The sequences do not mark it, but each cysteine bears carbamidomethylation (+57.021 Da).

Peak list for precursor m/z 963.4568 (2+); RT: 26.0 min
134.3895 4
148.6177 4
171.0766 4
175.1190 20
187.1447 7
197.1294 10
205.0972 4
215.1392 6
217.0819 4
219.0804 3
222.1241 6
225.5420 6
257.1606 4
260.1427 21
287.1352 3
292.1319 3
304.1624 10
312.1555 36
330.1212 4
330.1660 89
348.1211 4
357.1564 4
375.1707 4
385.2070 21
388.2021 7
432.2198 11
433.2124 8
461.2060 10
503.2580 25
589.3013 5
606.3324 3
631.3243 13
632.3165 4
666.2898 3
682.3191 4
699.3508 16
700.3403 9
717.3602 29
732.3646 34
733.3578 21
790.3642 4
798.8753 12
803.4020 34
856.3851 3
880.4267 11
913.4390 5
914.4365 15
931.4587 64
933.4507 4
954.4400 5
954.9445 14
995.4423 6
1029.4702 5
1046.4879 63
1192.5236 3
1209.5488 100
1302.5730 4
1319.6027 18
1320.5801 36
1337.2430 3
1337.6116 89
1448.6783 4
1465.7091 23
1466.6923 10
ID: LTDMKQYDQATQAQER
Match confidence: near certain
Also possible: none
Modified residues: none
Elemental formula: C79H128N24O30S
Error: +2.2 ppm
Explained intensity: 88%
Cleavages seen: 13 of 15
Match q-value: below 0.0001
Fragment ions:
134.3895 4 ?
148.6177 4 ?
171.0766 4 ?
175.1190 20 y1
187.1447 7 a2
197.1294 10 b2-H2O
205.0972 4 ?
215.1392 6 b2
217.0819 4 internal TD
219.0804 3 ?
222.1241 6 ?
225.5420 6 ?
257.1606 4 internal KQ
260.1427 21 internal MK
287.1352 3 y2-NH3
292.1319 3 internal QY
304.1624 10 y2
312.1555 36 b3-H2O
330.1212 4 ?
330.1660 89 b3
348.1211 4 internal TDM
357.1564 4 ?
375.1707 4 internal DMK
385.2070 21 ?
388.2021 7 internal MKQ
432.2198 11 y3
433.2124 8 a4
461.2060 10 b4
503.2580 25 y4
589.3013 5 b5
606.3324 3 ?
631.3243 13 ?
632.3165 4 ?
666.2898 3 ?
682.3191 4 ?
699.3508 16 b6-H2O
700.3403 9 b6-NH3
717.3602 29 b6
732.3646 34 y6
733.3578 21 y12²⁺
790.3642 4 y13-NH3²⁺
798.8753 12 y13²⁺
803.4020 34 y7
856.3851 3 y14²⁺
880.4267 11 b7
913.4390 5 ?
914.4365 15 y8-NH3
931.4587 64 y8
933.4507 4 ?
954.4400 5 ?
954.9445 14 parent-NH3²⁺
995.4423 6 b8
1029.4702 5 ?
1046.4879 63 y9
1192.5236 3 y10-NH3
1209.5488 100 y10
1302.5730 4 ?
1319.6027 18 y11-H2O
1320.5801 36 y11-NH3
1337.2430 3 ?
1337.6116 89 y11
1448.6783 4 y12-NH3
1465.7091 23 y12
1466.6923 10 ?

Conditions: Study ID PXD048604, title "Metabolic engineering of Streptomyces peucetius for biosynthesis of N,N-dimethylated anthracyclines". The sample was prepared from Streptomyces peucetius subsp. caesius. The digestion used trypsin. Instrument: Q Exactive HF, HCD.